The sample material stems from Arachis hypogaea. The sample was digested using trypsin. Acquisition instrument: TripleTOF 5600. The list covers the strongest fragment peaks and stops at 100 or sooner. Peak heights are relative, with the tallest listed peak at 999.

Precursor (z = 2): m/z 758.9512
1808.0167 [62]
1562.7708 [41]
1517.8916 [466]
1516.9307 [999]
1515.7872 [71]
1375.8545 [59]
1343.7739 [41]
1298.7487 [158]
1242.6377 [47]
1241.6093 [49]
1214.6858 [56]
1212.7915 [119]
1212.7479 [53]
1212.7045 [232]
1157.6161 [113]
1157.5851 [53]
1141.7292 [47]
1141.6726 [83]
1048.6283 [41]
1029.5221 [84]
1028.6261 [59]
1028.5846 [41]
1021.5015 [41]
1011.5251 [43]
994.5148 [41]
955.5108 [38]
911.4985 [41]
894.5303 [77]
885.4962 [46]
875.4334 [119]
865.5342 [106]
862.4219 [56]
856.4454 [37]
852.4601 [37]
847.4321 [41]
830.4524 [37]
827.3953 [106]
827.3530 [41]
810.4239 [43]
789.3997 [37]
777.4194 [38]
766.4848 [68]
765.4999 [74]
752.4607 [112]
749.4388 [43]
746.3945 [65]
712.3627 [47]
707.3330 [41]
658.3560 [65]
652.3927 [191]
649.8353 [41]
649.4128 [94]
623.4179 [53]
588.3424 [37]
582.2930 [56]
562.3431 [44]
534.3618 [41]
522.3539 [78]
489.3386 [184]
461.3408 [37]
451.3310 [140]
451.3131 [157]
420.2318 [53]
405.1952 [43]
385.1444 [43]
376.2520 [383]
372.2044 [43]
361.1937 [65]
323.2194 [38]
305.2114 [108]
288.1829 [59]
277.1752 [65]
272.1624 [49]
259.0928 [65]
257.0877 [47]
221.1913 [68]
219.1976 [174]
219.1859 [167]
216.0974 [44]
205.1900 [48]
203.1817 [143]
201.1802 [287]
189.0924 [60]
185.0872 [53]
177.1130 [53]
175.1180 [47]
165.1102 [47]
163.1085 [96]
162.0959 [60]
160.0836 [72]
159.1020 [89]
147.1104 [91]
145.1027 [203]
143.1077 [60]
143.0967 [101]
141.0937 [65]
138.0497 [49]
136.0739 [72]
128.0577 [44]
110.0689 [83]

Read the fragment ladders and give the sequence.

Neutral precursor mass: 1515.888 Da, from m/z 758.9512 at charge 2+.

y series, reading in from the C-terminus, initial value water plus a proton (19.018):
y1 451.3131: +432.2953 = K(+304.21)
y2 522.3539: +71.0408 = A
y ion 865.5342: +343.1803 = a gap (residues unknown)
y ion 1028.5846: +163.0504 = Y
y ion 1141.6726: +113.0880 = L/I
The gap from the last y ion to the whole peptide (MH+) is 375.22, which corresponds to A with the terminal +304.21

b series, N-terminal end first, starting from the mass of a proton (1.007):
b1 376.2520: +375.2447 = A with the terminal +304.21
b2 489.3386: +113.0866 = L/I
b3 652.3927: +163.0541 = Y
b5 894.5303: +242.1376 = maybe E + L/I; order not shown
Step from the final b ion to the whole peptide (MH+ - H2O): 604.35 = a gap (residues unknown)

Given the precursor mass, the b ion at 894.5303 and the y ion at 522.3539 break bonds that are 101.02 apart: T

Result: [iTRAQ8plex]-ALY(242.1376 Da)TAK[iTRAQ8plex], incomplete where a mass is shown. Each L may be isoleucine.

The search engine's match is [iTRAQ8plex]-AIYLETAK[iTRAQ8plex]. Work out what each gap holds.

- LE: calculated 242.127, observed 242.1376
Its calculated mass is 1515.912 Da, and the precursor gives 1515.888.

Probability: 99%
Annotated peaks: 136.07 immonium Y, 305.21 whole tag, 376.25 b1, 451.31 y1, 461.34 a2, 489.34 b2, 522.35 y2, 562.34 y7-H2O²⁺, 652.39 b3, 865.53 y5, 894.53 b5, 1028.58 y6, 1141.67 y7